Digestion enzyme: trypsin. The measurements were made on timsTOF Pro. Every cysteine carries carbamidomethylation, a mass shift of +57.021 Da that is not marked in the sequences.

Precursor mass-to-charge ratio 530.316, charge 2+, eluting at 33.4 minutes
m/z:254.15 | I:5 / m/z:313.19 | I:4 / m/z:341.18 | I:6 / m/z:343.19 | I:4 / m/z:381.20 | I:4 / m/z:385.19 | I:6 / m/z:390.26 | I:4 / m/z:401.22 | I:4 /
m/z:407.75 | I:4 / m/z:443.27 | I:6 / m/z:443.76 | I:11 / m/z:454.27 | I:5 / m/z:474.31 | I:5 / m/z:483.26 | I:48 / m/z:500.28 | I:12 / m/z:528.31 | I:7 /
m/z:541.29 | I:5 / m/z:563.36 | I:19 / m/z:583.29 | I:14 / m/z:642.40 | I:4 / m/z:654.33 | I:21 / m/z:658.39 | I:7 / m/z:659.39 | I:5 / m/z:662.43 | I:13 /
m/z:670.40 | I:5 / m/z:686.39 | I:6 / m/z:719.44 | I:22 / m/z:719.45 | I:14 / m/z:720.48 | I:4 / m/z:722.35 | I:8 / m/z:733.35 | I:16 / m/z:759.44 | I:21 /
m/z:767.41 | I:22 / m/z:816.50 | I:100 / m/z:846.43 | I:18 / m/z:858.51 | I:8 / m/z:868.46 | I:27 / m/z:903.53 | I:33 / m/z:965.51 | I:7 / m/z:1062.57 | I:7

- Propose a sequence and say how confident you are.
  {"GVSPGVFVVAK": 0.99}

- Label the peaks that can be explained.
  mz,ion
816.50,y8
903.53,y9
719.44,y7
563.36,y5
662.43,y6
443.27,y9-H2O++
341.18,b4
313.19,a4

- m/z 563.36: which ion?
  The signal at m/z 563.36 is annotated y5: the last 5 residues (FVVAK), charge 1+.

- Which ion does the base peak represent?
  m/z 816.50 corresponds to y8, i.e. the last 8 residues (PGVFVVAK), charge 1+.